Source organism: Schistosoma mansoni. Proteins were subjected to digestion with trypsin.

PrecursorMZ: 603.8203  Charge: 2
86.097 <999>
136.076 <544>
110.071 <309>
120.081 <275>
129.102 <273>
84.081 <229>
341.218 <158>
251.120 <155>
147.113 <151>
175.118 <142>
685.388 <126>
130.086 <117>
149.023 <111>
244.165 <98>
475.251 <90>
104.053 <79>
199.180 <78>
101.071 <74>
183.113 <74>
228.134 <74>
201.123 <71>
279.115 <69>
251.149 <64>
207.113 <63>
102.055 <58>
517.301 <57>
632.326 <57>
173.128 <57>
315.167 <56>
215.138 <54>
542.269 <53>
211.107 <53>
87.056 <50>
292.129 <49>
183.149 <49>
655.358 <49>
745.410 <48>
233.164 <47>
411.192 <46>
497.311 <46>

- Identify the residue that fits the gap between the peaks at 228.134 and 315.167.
  The distance between the peaks is 87.033, which fits the residue mass of serine (S), 87.032.

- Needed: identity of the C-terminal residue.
  Lysine (K)

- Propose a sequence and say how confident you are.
  LNSFIDLQEK
Probability: 0.99

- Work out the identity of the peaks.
  84.081 -> imm K-NH3, 86.097 -> imm L/I, 87.056 -> imm N, 101.071 -> imm Q, 102.055 -> imm E, 120.081 -> imm F, 129.102 -> y1-H2O+, 130.086 -> y1-NH3+, 147.113 -> y1+, 211.107 -> b2-NH3+, 228.134 -> b2+, 315.167 -> b3+, 517.301 -> y4+, 632.326 -> y5+, 745.410 -> y6+

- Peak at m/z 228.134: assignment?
  m/z 228.134 = b2+; the first 2 residues (LN), charge 1+.

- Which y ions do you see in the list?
  y1, y4, y5 and y6.